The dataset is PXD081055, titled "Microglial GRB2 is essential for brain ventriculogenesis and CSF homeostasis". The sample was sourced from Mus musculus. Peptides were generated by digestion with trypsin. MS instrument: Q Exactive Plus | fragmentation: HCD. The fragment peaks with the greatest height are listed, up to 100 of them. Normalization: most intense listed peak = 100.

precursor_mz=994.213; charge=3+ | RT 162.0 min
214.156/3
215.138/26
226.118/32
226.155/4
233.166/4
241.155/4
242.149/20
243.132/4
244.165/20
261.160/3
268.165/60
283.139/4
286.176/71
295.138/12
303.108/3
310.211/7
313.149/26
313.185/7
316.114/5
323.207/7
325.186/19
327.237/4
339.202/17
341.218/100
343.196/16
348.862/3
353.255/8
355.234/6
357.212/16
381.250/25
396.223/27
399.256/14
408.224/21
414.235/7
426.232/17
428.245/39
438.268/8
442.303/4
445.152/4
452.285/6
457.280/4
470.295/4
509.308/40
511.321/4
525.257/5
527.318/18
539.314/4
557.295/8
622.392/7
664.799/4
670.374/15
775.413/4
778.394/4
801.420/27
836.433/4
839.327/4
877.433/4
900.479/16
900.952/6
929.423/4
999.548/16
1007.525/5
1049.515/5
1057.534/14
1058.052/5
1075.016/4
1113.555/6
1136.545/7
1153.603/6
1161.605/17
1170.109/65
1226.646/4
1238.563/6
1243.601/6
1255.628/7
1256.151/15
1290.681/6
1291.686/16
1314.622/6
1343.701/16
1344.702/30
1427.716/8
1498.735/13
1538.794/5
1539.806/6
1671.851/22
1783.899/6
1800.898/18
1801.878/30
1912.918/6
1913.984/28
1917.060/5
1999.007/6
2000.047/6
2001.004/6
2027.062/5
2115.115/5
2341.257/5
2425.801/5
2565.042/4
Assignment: AITIAGIPQSIIECVKQICVVMLESPPK
ID confidence: 0.99
Mods: none
Molecular formula: C133H230N32O38S3
Monoisotopic mass: 2979.6211 Da
Cleavages seen: 14 of 27
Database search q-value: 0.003
Protein: Poly(rC)-binding protein 2 (Pcbp2, Q61990)
Position in protein: 145-172
Taxon: Mus musculus
Neutral mass: 2979.617 Da
Peak assignments:
ion	m/z
int(QI-CO)	214.156
int(IT)	215.138
int(PQ)	226.118
y2-H2O	226.155
int(QI)	242.149
int(IE)	243.132
y2	244.165
b3-H2O	268.165
b3	286.176
int(PQS-H2O)	295.138
int(PQS)	313.149
y3-H2O	323.207
int(IPQ)	339.202
y3	341.218
int(TIAG)	343.196
int(IAGI)	355.234
b4-H2O	381.250
int(GIPQ)	396.223
b4	399.256
int(IPQS)	426.232
y4	428.245
a5	442.303
b5-H2O	452.285
b5	470.295
b6-H2O	509.308
b6	527.318
int(PQSII)	539.314
y5	557.295
b7-H2O	622.392
y6	670.374
y7	801.420
y8	900.479
y9	999.548
y23++	1256.151
y24++	1291.686
y12	1343.701
y21	2341.257